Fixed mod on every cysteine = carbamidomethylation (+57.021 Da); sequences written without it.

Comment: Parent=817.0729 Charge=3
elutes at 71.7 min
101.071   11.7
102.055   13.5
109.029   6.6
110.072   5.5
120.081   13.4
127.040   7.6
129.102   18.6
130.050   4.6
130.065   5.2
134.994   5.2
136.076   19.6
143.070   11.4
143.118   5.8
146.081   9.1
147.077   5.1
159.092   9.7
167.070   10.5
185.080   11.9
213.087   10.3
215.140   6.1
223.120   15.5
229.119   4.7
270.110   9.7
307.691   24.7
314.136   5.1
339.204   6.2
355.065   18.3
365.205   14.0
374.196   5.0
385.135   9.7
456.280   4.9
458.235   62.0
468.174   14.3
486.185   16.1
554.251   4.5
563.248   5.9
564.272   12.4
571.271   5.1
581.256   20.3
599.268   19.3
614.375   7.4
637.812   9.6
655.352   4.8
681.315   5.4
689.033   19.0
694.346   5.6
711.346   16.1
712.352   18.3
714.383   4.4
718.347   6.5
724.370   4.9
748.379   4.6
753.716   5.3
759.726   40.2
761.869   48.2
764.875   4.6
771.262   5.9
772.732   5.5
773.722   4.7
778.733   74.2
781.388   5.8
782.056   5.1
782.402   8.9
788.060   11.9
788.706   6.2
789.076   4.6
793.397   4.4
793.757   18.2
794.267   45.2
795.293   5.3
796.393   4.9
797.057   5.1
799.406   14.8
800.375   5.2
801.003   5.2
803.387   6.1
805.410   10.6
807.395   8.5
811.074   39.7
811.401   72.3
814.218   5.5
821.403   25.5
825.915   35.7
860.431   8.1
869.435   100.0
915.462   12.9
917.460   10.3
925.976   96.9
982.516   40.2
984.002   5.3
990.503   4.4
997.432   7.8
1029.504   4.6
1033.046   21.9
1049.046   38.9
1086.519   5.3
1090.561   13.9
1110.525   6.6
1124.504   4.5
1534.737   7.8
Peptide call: DGPDTLLSKTFFPDGEDRPVRS
Match probability: 99%
Monoisotopic mass: 2448.1921 Da; Intensity explained: 63%; Bonds covered: 16 of 21; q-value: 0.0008; Source protein: Peptide YY (PYY, P10082); Measured neutral mass: 2448.197 Da
Fragment matches: 869.435 = y15++; 925.976 = y16++; 778.733 = y21+++; 811.401 = parent-NH3+++; 458.235 = y8++; 761.869 = y13++; 982.516 = y17++; 759.726 = y20+++; 811.074 = parent-H2O+++; 825.915 = y14++; 307.691 = y5++; 1033.046 = y18++; 581.256 = b6-H2O; 599.268 = b6; 712.352 = b7; 486.185 = b5; 711.346 = y12++; 468.174 = b5-H2O; 365.205 = y6++; 1090.561 = y19++; 102.055 = immonium E; 120.081 = immonium F; 915.462 = y8; 564.272 = y10++; 917.460 = y16-NH3++; 213.087 = internal-PD; 270.110 = b3; 385.135 = b4; 637.812 = y11++; 860.431 = y15-H2O++; 1534.737 = b14; 614.375 = y5; 1110.525 = y10-NH3; 215.140 = internal-TL; 694.346 = b7-H2O; 571.271 = a6; 314.136 = internal-PDT; 796.393 = b15++

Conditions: Sample from Homo sapiens. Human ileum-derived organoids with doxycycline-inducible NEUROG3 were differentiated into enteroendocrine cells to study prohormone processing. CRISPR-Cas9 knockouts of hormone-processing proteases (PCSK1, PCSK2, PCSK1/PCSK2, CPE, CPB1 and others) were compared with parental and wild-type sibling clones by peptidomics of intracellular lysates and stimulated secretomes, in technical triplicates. Sample conditions: genotype: wild type. Peptides analyzed as is, no protease digest. Acquisition instrument: Orbitrap Exploris 480.